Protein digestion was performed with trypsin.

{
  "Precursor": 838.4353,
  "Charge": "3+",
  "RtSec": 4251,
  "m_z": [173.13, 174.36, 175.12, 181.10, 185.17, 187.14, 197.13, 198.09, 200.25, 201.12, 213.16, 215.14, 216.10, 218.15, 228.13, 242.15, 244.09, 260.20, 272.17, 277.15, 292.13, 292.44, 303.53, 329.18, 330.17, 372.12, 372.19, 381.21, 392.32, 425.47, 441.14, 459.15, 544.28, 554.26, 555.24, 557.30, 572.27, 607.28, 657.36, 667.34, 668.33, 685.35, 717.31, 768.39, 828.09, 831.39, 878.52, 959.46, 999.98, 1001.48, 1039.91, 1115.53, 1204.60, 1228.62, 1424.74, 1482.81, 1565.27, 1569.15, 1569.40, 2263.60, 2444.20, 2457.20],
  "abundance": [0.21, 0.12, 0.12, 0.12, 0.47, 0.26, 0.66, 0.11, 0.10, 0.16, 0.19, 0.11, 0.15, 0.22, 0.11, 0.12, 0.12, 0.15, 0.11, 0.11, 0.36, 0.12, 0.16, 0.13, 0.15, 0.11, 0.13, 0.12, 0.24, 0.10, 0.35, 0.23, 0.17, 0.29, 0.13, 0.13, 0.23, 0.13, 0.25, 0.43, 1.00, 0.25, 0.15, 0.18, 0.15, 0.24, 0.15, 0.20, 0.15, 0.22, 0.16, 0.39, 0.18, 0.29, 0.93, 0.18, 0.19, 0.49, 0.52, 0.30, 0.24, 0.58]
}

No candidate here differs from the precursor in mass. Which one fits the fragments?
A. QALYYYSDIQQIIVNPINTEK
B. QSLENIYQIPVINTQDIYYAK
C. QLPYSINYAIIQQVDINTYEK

Answer: B (QSLENIYQIPVINTQDIYYAK). Matched b and y fragment ions: 0 for A, 12 for B and 1 for C.

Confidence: 0.99
What each peak is:
| m/z | ion |
|---|---|
| 198.09 | b2-18 |
| 201.12 | y2-17 |
| 216.10 | b2 |
| 218.15 | y2 |
| 329.18 | b3 |
| 330.17 | SLE internal |
| 381.21 | y3 |
| 544.28 | y4 |
| 554.26 | b5-18 |
| 555.24 | b5-17 |
| 572.27 | b5 |
| 657.36 | y5 |
| 667.34 | b6-18 |
| 668.33 | b6-17 |
| 685.35 | b6 |
| 831.39 | b7-17 |
| 959.46 | b8-17 |
| 1001.48 | y8 |
| 1115.53 | y9 |
| 1228.62 | y10 |
| 1424.74 | y12 |